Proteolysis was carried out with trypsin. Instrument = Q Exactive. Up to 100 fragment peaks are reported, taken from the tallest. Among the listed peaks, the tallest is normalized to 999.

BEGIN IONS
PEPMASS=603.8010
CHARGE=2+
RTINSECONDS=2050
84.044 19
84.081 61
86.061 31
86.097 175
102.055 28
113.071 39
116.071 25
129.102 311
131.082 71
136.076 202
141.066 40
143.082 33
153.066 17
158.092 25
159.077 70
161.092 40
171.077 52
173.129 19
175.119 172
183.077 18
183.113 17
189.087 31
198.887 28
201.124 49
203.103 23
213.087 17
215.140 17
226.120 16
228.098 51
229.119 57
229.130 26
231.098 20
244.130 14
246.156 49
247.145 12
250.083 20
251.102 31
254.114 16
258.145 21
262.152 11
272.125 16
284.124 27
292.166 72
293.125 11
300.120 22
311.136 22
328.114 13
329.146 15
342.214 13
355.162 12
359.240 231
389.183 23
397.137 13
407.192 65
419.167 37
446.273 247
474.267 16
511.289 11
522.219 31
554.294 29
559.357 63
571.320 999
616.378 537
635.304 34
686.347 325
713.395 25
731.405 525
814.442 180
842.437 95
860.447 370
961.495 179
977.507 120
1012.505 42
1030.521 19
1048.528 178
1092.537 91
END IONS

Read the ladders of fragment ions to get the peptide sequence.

The neutral mass of the precursor (m/z 603.8010, 2+) is 1205.587 Da.

Start at 19.018 (water plus a proton) and follow the y series from the C-terminus:
y1 175.119: +156.101 = R
y2 246.156: +71.037 = A
y3 359.240: +113.084 = L/I
y4 446.273: +87.033 = S
y5 559.357: +113.084 = L/I
y6 616.378: +57.021 = G
y7 731.405: +115.027 = D
y8 860.447: +129.042 = E
y9 961.495: +101.048 = T
y10 1048.528: +87.033 = S
Interval from the last y ion to the full peptide (MH+): 158.07 = a gap that could be A + S, or G + T

These steps get as far as (158.07 Da)STEDGLSLAR, leaving the gaps open. Mass does not tell L from I, so L stands for either.

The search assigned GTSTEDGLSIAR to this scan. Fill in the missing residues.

- GT: calculated 158.069, observed 158.07
Total: 1205.589 Da calculated, 1205.587 Da from the precursor.

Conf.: 99%
Ion assignments:
* 616.378 = y6
* 731.405 = y7
* 860.447 = y8
* 446.273 = y4
* 359.240 = y3
* 961.495 = y9
* 1048.528 = y10
* 86.097 = Imm-L/I
* 175.119 = y1
* 842.437 = y8-H2O
* 131.082 = a2
* 159.077 = b2
* 559.357 = y5
* 171.077 = TS-H2O internal
* 228.098 = b3-H2O
* 246.156 = y2
* 201.124 = LS internal
* 141.066 = b2-H2O
* 161.092 = TS-CO internal
* 189.087 = TS internal
* 102.055 = Imm-E
* 229.130 = y2-NH3
* 158.092 = y1-NH3
* 713.395 = y7-H2O
* 203.103 = TE-CO internal
* 258.145 = GLS internal
* 231.098 = TE internal
* 1030.521 = y10-H2O
* 173.129 = LS-CO internal
* 84.044 = Imm-E-H2O
* 213.087 = TE-H2O internal
* 183.113 = LS-H2O internal
* 329.146 = b4-H2O
* 342.214 = y3-NH3
Likely interfering peptide: IDYKDPDALR (2+, m/z 603.31): b2 229.119, y4 474.267, y5 571.320, b5 635.304, y6 686.347, y7 814.442, y8 977.507, y9 1092.537